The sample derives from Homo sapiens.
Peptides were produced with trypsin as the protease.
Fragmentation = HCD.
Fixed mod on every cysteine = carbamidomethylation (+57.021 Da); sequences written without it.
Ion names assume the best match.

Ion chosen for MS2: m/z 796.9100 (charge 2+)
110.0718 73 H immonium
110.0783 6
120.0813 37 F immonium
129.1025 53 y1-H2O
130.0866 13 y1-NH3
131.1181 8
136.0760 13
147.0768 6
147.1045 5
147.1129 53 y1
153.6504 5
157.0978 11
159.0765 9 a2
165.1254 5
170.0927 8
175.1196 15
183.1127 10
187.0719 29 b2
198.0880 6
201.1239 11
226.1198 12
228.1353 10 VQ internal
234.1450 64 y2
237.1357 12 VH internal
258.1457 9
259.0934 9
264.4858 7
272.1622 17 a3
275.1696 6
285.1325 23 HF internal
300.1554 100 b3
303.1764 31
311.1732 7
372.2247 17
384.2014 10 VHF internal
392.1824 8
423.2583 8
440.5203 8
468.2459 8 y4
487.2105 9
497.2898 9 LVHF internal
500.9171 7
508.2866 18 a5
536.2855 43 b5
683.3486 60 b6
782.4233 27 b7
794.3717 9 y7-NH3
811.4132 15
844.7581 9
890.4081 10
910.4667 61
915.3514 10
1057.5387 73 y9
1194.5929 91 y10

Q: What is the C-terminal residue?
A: K (lysine).

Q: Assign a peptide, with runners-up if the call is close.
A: GELVHFVQTNSFSK
Certainty: 0.99

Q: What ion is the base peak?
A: m/z 300.1554 is b3: the first 3 residues (GEL), charge 1+.

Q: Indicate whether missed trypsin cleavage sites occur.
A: None present.

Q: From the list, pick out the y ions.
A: y1, y2, y4, y9 and y10.

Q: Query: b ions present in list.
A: b2, b3, b5, b6 and b7.